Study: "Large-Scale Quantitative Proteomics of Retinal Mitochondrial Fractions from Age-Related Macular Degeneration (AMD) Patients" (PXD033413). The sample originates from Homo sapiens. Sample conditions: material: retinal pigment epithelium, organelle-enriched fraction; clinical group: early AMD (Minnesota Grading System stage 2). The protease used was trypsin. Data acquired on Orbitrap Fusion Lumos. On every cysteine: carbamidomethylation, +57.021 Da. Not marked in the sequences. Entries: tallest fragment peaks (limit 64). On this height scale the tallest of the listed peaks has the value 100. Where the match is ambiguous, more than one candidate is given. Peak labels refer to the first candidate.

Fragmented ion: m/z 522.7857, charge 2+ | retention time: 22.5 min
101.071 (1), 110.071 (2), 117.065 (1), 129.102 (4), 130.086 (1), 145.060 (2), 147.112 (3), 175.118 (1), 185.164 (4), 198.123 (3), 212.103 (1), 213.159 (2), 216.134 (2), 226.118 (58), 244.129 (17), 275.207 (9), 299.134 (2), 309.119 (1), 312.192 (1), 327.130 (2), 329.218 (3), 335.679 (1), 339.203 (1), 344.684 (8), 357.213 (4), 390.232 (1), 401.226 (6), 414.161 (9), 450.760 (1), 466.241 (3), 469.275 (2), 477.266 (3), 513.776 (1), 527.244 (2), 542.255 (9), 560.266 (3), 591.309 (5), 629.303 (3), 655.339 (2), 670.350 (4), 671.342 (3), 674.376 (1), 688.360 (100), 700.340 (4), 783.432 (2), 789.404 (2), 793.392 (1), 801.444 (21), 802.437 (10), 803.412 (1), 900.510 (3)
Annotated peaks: [(147.112, "y1"), (275.207, "y2"), (390.232, "y3"), (477.266, "y4"), (591.309, "y5"), (688.360, "y6"), (344.684, "y6²⁺"), (801.444, "y7"), (401.226, "y7²⁺"), (900.510, "y8"), (450.760, "y8²⁺"), (145.060, "b2"), (244.129, "b3"), (357.213, "b4"), (655.339, "b7"), (129.102, "y1-H2O"), (130.086, "y1-NH3"), (670.350, "y6-H2O"), (335.679, "y6-H2O²⁺"), (783.432, "y7-H2O"), (226.118, "b3-H2O"), (339.203, "b4-H2O"), (117.065, "a2"), (216.134, "a3"), (329.218, "a4"), (513.776, "p-H2O²⁺"), (185.164, "VL-CO internal"), (212.103, "PN internal"), (213.159, "VL internal"), (299.134, "PNS internal"), (414.161, "PNSD internal"), (542.255, "PNSDK internal")]
Interpretation: GSVLPNSDKK
Assignment confidence: 0.99
Modifications: none; Molecular formula: C44H77N13O16; Theoretical neutral mass: 1043.5611 Da; Error: -4.1 ppm; Share of listed intensity explained: 86%; Bond coverage: 8 of 9; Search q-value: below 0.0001; From protein: Sterol carrier protein 2 (SCP2, P22307); Protein's organism: Homo sapiens; Stretches of unproven order: G1-S2